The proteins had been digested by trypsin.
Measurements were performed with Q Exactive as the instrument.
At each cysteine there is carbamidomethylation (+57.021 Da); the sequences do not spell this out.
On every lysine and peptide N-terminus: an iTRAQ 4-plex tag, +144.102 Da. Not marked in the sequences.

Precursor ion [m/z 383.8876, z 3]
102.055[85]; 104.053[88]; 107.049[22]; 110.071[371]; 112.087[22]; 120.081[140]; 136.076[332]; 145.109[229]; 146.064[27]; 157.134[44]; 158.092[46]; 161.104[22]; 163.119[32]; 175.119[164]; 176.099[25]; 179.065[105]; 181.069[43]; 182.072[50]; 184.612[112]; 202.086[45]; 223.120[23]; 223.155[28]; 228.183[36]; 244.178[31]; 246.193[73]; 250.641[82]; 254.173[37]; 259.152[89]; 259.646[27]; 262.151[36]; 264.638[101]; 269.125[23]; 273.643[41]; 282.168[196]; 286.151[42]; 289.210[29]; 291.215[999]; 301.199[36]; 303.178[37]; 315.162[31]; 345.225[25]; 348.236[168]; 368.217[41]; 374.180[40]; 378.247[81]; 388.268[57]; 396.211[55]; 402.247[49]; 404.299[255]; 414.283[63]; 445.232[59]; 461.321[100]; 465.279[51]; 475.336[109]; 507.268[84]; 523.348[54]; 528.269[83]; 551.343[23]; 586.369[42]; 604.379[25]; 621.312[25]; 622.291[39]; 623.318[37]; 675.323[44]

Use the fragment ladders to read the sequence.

The precursor is at m/z 383.8876, its charge is 3+, and its neutral mass is 1148.641 Da.

y fragments, read from the C-terminus, starting with one water and one proton (19.018):
y1 291.215: +272.197 = K(+144.10)
y2 404.299: +113.084 = L/I
y3 475.336: +71.037 = A
y4 604.379: +129.043 = E
Step from the last y ion to MH+: 545.27 = an open gap

b series | from N-terminus | start H+ (1.007):
b1 282.168: +281.161 = H with the terminal +144.10
b2 445.232: +163.064 = Y
b4 675.323: +230.091 = maybe E + T, or M + V; order not shown
Whole peptide (MH+, less water) minus the last b ion: 456.31 = an open gap

Between the cleavages of b 445.232 and y 604.379, by the precursor mass: 101.04 = T

HYTEAIK matches; calculated mass 1148.643 Da. The ladders do not distinguish L from I.

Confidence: 99%
Explained peaks:
- immonium E, 102.055
- immonium H, 110.071
- immonium Y, 136.076
- cleaved tag, 145.109
- b2++, 223.120
- a1+, 254.173
- b3-H2O++, 264.638
- b3++, 273.643
- b1+, 282.168
- y1+, 291.215
- y2+, 404.299
- b2+, 445.232
- y3+, 475.336
- b3-H2O+, 528.269
- y4-H2O+, 586.369
- y4+, 604.379
- b4+, 675.323